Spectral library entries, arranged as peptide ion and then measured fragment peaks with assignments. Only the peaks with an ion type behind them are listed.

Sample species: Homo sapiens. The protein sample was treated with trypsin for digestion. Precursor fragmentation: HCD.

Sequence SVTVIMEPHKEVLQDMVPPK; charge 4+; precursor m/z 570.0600
110.07	2	Imm-H
129.10	9	y1-H2O
130.09	4	y1-NH3
147.11	7	y1
159.11	98	a2
173.13	60	internal VT-CO
185.16	8	internal VI-CO
187.11	24	b2
201.12	27	internal VT
213.16	2	internal VI
217.14	9	internal IM-CO
226.15	4	y2-H2O
235.12	5	internal PH
244.17	17	y2
245.13	6	internal IM
258.14	7	internal KE
270.14	6	b3-H2O
288.15	4	b3
314.21	7	internal TVI
323.21	6	y3-H2O
341.22	100	y3
369.21	6	b4-H2O
440.28	6	y4
506.61	4	y13+++
686.35	9	y6
710.88	5	y12++
759.41	22	y13++
814.41	7	y7
823.93	5	y14++
889.46	13	y15++
927.49	4	y8
945.99	22	y16++
1155.61	5	y10
1283.69	5	y11
Match confidence: highly likely, 90%

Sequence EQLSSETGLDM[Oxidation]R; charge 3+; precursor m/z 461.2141
143.12	22	internal GL-CO
159.08	10	internal TG
171.11	8	internal GL
173.13	8	internal LS-CO
175.12	13	y1
199.07	14	internal SE-H2O
201.12	11	internal LS
217.08	8	internal SE
240.10	71	b2-H2O
258.11	32	b2
258.16	60	y2-CH4SO
275.64	18	y4++
304.15	6	y5++
322.15	81	y2
353.18	50	b3-H2O
354.67	16	y6++
371.19	12	b3
373.18	54	y3-CH4SO
437.18	100	y3
440.22	21	b4-H2O
453.70	13	y8-H2O++
486.27	18	y4-CH4SO
497.22	15	y9-H2O++
527.25	11	b5-H2O
543.29	73	y5-CH4SO
550.27	39	y4
607.29	95	y5
644.34	36	y6-CH4SO
656.29	6	b6-H2O
674.30	9	b6
708.33	31	y6
819.37	9	y7-H2O
906.40	8	y8-H2O
Match confidence: almost certain, 99%

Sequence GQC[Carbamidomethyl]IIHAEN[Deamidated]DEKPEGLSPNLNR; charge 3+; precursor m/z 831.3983
133.04	6	Imm-C(cam)
169.06	7	b2-NH3
175.12	6	y1
186.09	19	b2
199.11	4	internal PE-CO
209.10	4	internal HA
227.10	8	internal PE
240.13	12	internal EK-H2O
258.14	5	internal EK
284.12	4	internal PEG
346.12	29	b3
397.21	5	internal PEGL
431.21	4	a4
459.20	16	b4
539.79	4	y10-H2O++
548.79	59	y10++
572.28	6	b5
612.84	9	y11++
613.34	30	y5
677.36	17	y12++
698.81	6	b12++
700.37	28	y6
709.35	15	b6
734.87	8	y13++
769.71	10	y20+++
780.38	12	b7
792.39	7	y14++
811.86	5	b14++
813.46	4	y7
856.91	11	y15++
870.48	30	y8
892.43	20	y16++
896.91	3	b16++
897.41	4	b16++ M+1
909.42	12	b8
940.42	5	b17++
952.45	6	y17-NH3++
960.95	46	y17++
999.52	13	y9
1017.50	29	y18++
1024.45	8	b9
1074.04	8	y19++
1096.57	100	y10
1139.48	19	b10
1154.06	13	y20++
1268.52	24	b11
1396.62	15	b12
Match confidence: almost certain, 99%